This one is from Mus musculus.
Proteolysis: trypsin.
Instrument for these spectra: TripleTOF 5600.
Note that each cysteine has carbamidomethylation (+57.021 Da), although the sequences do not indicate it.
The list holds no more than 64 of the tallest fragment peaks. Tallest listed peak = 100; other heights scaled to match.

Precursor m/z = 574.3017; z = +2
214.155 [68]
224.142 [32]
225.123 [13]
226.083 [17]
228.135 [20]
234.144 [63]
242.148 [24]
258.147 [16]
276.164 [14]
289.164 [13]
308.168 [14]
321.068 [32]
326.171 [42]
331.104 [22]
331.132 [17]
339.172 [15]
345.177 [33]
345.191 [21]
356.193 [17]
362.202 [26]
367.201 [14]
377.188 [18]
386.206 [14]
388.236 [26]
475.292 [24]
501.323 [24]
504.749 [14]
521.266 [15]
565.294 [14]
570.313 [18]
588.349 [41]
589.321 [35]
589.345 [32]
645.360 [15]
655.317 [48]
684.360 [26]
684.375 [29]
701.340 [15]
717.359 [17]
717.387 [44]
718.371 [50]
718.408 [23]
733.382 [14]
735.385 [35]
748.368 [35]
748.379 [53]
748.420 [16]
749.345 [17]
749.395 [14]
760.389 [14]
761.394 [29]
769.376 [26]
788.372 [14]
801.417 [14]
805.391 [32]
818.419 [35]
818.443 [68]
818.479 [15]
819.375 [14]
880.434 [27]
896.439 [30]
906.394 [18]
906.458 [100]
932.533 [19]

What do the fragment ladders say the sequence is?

Precursor m/z 574.3017, charge 2+, neutral mass 1146.589 Da.

Here is the y series, read from the C-terminus and starting from water plus a proton (19.018):
y2 234.144: +215.126 = possibly K + S (order not shown)
y3 362.202: +128.058 = Q
y4 475.292: +113.090 = L/I
y5 589.321: +114.029 = N
y6 718.371: +129.050 = E
y7 805.391: +87.020 = S
y8 906.458: +101.067 = T
From the final y ion to the full peptide (MH+): 241.14 = possibly L/I + Q (order not shown)

Partial sequence: [241.14 Da]TSENLQ[215.126 Da]. Mass does not tell L from I, so L stands for either.

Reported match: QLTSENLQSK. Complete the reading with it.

241.14: QL, 241.143 by calculation
215.126: SK, 215.127 by calculation
The peptide's calculated mass is 1146.588 Da.

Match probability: 0.99
Assigned peaks:
* 906.458 = y(8)
* 214.155 = a(2)
* 234.144 = y(2)
* 718.371 = y(6)
* 655.317 = b(6)-18
* 326.171 = b(3)-17
* 589.321 = y(5)
* 345.177 = y(3)-17
* 805.391 = y(7)
* 224.142 = b(2)-18
* 896.439 = b(8)-18
* 769.376 = b(7)-17
* 362.202 = y(3)
* 475.292 = y(4)
* 242.148 = b(2)
* 228.135 = int NL
* 356.193 = int NLQ
* 701.340 = y(6)-17
* 565.294 = precursor-18^2+
* 788.372 = y(7)-17
* 225.123 = b(2)-17